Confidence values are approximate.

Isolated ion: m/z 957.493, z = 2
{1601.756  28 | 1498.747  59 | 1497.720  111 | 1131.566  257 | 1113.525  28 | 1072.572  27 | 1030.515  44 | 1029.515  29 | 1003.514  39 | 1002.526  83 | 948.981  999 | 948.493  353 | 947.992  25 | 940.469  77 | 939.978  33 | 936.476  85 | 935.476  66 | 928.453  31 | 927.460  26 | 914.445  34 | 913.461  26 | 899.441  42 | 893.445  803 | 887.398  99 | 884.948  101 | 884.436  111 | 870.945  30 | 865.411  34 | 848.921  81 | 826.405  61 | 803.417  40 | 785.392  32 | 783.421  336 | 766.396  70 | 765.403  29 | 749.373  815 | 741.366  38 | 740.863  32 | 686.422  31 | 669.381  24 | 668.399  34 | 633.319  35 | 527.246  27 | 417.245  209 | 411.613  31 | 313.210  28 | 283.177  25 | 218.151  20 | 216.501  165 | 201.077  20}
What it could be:
* RRQVQDEAQGLTDAQAK | confident
Mods: none; Source protein: MCG1035416 (mCG_1035416, A0ABJ3HKR0); Organism: Mus musculus; Order not fixed by the main ion series: Q3-Q5, A8-Q9, G10-L11, T12-D13, A14-Q15
Matched peaks: 218.151 -> y(2), 313.210 -> b(2), 417.245 -> y(4), 633.319 -> y(6), 668.399 -> b(5), 740.863 -> b(13)-NH3²⁺, 741.366 -> b(13)-NH3²⁺+i, 749.373 -> b(13)²⁺, 765.403 -> b(6)-H2O, 766.396 -> b(6)-NH3, 783.421 -> b(6), 803.417 -> y(8), 848.921 -> b(15)²⁺, 870.945 -> y(16)-NH3²⁺, 884.436 -> b(16)²⁺, 913.461 -> y(9)-H2O, 914.445 -> y(9)-NH3, 948.493 -> p-H2O²⁺, 948.981 -> p-NH3²⁺, 1002.526 -> y(10), 1131.566 -> y(11), 1497.720 -> b(13), 1601.756 -> y(15)

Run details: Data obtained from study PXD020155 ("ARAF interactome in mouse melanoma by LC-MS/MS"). Species sampled: Mus musculus. Conditions of this sample: strain: NRAS-mutated mouse melanoma cells; material: cultured melanoma cells; medium: HAM F-12 with 10% fetal bovine serum; extract: anti-ARAF immunoprecipitation, on-bead tryptic digest. enzyme=trypsin. Instrument used: Q Exactive HF-X. Fragmentation used: HCD.